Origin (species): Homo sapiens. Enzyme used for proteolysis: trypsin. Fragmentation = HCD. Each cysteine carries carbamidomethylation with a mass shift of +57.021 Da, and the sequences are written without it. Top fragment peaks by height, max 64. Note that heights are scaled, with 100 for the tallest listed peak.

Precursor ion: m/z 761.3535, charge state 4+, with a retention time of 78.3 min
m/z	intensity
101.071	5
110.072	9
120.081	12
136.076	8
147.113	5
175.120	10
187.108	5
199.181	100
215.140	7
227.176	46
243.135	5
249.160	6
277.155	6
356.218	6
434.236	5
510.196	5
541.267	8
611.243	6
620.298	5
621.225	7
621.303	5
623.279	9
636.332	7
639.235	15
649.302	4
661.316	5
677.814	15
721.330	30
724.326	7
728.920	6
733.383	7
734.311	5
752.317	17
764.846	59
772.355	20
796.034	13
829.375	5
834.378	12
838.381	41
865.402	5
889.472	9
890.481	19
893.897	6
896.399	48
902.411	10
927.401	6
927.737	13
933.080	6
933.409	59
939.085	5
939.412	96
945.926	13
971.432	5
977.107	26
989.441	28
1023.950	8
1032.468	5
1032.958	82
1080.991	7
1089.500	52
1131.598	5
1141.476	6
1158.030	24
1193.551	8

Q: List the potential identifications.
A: LLEGEDAHLSSSQFSSGSQ(+0.98)SSRDVTSSSR
Probability correct: 99%
Next best: n/a

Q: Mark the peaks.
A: 101.071 (Imm-Q), 110.072 (Imm-H), 120.081 (Imm-F), 175.120 (y1), 199.181 (a2), 215.140 (int. LE-CO), 227.176 (b2), 243.135 (int. LE), 356.218 (b3), 541.267 (y10++), 620.298 (b12++), 636.332 (y6), 649.302 (y12++), 677.814 (y13++), 721.330 (y14++), 764.846 (y15++), 772.355 (y22+++), 796.034 (y23+++), 829.375 (y16-H2O++), 834.378 (y24+++), 838.381 (y16++), 865.402 (b8), 893.897 (y17-NH3++), 896.399 (y26+++), 902.411 (y17++), 939.412 (y27+++), 945.926 (y18++), 977.107 (y28+++), 989.441 (y19++), 1023.950 (y20-H2O++), 1032.958 (y20++), 1080.991 (y21-NH3++), 1089.500 (y21++), 1158.030 (y22++), 1193.551 (y23++)

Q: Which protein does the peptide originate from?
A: Keratin, type I cytoskeletal 14 (KRT14, P02533), residues 418 to 446.

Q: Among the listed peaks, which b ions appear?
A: b2, b3, b8 and b12.